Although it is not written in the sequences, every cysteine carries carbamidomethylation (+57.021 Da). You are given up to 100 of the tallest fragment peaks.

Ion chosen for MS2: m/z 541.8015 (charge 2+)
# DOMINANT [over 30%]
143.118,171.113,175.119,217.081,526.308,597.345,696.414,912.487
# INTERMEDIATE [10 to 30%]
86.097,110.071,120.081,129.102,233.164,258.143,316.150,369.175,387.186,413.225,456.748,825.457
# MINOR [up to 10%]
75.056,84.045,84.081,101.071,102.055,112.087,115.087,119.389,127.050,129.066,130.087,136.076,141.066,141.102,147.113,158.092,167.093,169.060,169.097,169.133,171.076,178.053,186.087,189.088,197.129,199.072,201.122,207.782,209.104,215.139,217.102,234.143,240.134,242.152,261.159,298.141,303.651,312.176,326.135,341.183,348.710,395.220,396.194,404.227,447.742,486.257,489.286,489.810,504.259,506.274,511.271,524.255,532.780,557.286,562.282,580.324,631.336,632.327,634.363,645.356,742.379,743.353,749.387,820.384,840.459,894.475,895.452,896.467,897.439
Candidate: AVSEVALTHR (near certain, 99%)
Calculated mass: 1081.5880 Da | Error: +0.4 ppm | Explained intensity: 82% | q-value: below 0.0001 | Precursor neutral mass: 1081.588 Da | Order not shown by the fragments: A1-V2
Annotation: 912.487: y8, 143.118: a2, 597.345: y5, 696.414: y6, 171.113: b2, 175.119: y1, 526.308: y4, 217.081: SE internal, 413.225: y3, 86.097: imm. L/I, 387.186: b4, 110.071: imm. H, 456.748: y8^2+, 825.457: y7, 316.150: VSE internal, 369.175: b4-H2O, 258.143: b3, 312.176: y2, 189.088: SE-CO internal, 348.710: y6^2+, 240.134: b3-H2O, 84.045: imm. E-H2O, 894.475: y8-H2O, 199.072: SE-H2O internal, 298.141: VSE-H2O internal, 197.129: LT-H2O internal, 895.452: y8-NH3, 102.055: imm. E, 404.227: y7-H2O^2+, 580.324: y5-NH3, 158.092: y1-NH3, 215.139: LT internal, 486.257: b5, 447.742: y8-H2O^2+, 557.286: b6, 112.087: imm. R-NH3, 396.194: y3-NH3

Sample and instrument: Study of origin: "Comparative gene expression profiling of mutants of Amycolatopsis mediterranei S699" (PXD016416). Derived from Amycolatopsis mediterranei S699. Conditions of this sample: material: cells. Enzymatic digestion was performed using trypsin. The peptides were measured on Q Exactive.